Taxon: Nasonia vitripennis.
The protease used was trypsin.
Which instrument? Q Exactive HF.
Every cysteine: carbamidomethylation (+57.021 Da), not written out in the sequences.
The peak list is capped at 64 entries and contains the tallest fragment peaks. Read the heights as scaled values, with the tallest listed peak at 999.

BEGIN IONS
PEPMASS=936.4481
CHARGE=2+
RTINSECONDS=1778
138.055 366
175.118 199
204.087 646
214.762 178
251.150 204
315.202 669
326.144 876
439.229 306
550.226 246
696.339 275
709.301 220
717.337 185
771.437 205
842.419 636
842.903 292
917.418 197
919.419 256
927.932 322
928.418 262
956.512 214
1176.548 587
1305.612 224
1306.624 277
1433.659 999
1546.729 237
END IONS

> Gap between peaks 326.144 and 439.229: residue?
Peak-to-peak difference 113.085; matches leucine or isoleucine (L/I), residue mass 113.084.

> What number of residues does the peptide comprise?
Peptide length = 15 residues.

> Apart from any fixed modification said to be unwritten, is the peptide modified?
No modification to report.

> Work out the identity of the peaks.
y1	175.118
int HL	251.150
b3	326.144
b4	439.229
y4	550.226
b6	696.339
y11++	717.337
y13++	842.419
y7-H2O	917.418
prec-NH3++	927.932
y9	1176.548
y10	1305.612
y10 iso1	1306.624
y11	1433.659
y12	1546.729

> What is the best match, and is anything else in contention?
STHLQELQQKEDEMR
ID confidence: high
Could also be: none in contention